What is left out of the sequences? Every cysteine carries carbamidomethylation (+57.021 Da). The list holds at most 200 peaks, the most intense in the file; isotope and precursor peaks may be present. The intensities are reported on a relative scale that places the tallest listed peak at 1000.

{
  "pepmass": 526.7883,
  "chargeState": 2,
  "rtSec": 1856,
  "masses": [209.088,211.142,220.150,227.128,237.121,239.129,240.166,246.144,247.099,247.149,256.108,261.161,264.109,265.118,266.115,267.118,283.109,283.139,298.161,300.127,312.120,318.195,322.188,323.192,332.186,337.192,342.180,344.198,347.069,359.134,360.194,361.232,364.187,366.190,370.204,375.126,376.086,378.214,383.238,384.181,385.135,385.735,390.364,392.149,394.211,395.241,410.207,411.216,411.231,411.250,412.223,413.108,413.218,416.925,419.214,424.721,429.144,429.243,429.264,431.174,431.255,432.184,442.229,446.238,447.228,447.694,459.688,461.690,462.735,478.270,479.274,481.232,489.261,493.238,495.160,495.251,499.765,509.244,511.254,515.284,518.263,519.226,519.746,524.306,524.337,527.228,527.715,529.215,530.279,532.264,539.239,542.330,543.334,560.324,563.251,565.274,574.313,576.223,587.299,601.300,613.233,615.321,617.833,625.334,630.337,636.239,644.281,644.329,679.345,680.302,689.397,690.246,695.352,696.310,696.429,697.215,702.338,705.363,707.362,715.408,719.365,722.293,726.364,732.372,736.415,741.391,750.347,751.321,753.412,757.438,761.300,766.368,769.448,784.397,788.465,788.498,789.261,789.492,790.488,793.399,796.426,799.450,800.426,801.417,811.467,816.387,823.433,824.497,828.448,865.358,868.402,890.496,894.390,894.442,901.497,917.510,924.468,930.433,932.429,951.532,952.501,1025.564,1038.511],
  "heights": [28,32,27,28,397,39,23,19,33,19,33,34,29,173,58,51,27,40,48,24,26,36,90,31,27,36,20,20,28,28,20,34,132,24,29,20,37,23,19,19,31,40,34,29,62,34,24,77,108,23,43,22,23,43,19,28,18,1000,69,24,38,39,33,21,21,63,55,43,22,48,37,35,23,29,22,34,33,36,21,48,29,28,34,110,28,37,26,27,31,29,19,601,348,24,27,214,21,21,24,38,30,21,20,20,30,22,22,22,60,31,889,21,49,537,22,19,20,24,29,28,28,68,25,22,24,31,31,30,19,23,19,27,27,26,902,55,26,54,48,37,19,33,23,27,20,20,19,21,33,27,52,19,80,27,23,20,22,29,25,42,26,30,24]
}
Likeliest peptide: TYVFIPANK
ID confidence: 0.99
Not ruled out: -
Chemical formula: C51H77N11O13; Calculated monoisotopic mass: 1051.5702 Da; Precursor error: -7.8 ppm; Backbone bonds with an ion: 6 of 8; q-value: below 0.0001; Protein match: Phosphonates-binding protein (CCNA_00367, A0A0H3C4D8); Protein positions: 164-172; Protein's organism: Caulobacter vibrioides; Specificity: one end was not made by the enzyme
Fragment annotation:
332.186  y(3)
429.243  y(4)
542.330  y(5)
689.397  y(6)
788.465  y(7)
951.532  y(8)
265.118  b(2)
364.187  b(3)
511.254  b(4)
493.238  b(4)-H2O
237.121  a(2)
211.142  internal IP
261.161  internal FI
283.139  internal PAN
410.207  internal YVF
543.334  y(5) isotope

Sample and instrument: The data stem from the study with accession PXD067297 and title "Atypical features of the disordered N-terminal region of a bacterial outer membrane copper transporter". The sample originates from Caulobacter vibrioides NA1000. Experimental condition: strain: NA1000; medium: PYE. Digestion protease: trypsin. Measured on timsTOF Pro.